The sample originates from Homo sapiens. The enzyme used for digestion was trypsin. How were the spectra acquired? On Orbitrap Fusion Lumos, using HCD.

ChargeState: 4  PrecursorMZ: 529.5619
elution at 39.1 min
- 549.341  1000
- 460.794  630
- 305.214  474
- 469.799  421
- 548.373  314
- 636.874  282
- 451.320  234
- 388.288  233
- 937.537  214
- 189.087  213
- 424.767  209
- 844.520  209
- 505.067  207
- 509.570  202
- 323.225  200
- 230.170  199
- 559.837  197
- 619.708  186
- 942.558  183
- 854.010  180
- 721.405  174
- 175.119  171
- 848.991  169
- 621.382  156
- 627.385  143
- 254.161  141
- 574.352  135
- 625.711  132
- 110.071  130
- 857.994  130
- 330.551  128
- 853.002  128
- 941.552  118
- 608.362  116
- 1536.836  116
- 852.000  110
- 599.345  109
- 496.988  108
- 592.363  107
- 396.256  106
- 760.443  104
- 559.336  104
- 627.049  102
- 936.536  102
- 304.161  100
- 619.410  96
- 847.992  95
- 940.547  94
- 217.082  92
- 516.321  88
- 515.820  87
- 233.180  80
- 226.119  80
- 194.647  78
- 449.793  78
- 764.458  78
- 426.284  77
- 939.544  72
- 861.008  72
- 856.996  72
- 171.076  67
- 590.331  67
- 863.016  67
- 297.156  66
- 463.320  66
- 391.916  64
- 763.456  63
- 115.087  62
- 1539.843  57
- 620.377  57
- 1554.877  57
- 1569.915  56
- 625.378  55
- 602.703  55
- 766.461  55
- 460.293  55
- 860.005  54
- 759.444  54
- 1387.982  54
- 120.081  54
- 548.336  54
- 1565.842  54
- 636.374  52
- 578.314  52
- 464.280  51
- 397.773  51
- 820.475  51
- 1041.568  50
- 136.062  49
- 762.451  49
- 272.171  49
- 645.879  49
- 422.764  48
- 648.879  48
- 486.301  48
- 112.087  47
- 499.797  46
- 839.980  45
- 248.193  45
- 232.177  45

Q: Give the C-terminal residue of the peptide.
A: It is lysine (K).

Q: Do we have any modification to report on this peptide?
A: Yes - a TMTpro tag on the N-terminus, a TMTpro tag on K2, phosphorylation on S4 and a TMTpro tag on K11.

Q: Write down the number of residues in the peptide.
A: The peptide has 11 residues.

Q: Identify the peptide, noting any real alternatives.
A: [TMTpro]-GK[TMTpro]GS[Phospho]PRPQAPK[TMTpro] (99%)

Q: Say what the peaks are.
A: 549.341: y7++, 460.794: b4-H3PO4++, 305.214: tag ion, 548.373: y2, 451.320: y1, 844.520: y5, 505.067: prec-H3PO4++++, 619.410: y3, 426.284: b3++, 297.156: int PQA, 397.773: b2++, 422.764: y5++, 112.087: imm(R-NH3)

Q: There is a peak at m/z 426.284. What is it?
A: m/z 426.284: b3++, the first 3 residues (GKG), charge 2+.

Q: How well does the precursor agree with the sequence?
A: Theory gives m/z 529.5619; the error is then +0.1 ppm.